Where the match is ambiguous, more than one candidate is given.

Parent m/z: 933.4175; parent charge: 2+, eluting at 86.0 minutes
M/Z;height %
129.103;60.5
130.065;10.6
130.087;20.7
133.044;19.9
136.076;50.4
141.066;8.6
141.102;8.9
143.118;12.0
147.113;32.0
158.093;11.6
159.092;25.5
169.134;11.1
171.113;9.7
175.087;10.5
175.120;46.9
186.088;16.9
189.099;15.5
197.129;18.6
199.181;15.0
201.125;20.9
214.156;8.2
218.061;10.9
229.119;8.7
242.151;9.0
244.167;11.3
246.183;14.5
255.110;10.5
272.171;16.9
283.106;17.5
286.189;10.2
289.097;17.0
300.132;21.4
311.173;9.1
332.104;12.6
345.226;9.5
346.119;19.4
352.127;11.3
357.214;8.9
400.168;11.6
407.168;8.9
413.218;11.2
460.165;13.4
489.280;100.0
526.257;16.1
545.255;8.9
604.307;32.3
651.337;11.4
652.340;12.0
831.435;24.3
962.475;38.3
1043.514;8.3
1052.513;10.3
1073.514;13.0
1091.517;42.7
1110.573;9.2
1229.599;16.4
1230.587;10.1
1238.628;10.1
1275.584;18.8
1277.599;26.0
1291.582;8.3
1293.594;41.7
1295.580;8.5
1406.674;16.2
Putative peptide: GGGC[Carbamidomethyl]QIW[Oxidation]EMNIDGSGLR
Confidence: 0.99
Modified residues: carbamidomethylation on C4 and oxidation on W7; Molecular formula: C76H120N24O27S2; Error: +0.4 ppm; Protein match: Hydrazine synthase subunit alpha (kuste2861, Q1Q0T2); Residues: 127-143
Marked peaks:
y1: 175.12
y3: 345.23
y5: 489.28
y6: 604.31
y8: 831.44
y9: 962.48
y10: 1091.52
y11: 1293.59
y12: 1406.67
b4: 332.10
b5: 460.17
y1-NH3: 158.09
y10-H2O: 1073.51
y11-H2O: 1275.58
internal GC[Carbamidomethyl]Q: 346.12
immonium C(cam): 133.04
immonium W: 159.09

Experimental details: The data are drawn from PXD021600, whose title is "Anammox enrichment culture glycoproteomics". Organisms in this study: Candidatus Kuenenia stuttgartensis and Candidatus Brocadia sapporoensis. Bead-beating lysis, TCA precipitation, reduction/alkylation, trypsin digestion, HLB desalting, optional ZIC glycopeptide enrichment or in-gel digestion; nanoLC C18 on Q Exactive Plus, DDA top10 (MS2 17K or 140K resolution). The sample: material: enrichment culture biomass. Proteins were digested with trypsin. Fragmentation was carried out by HCD.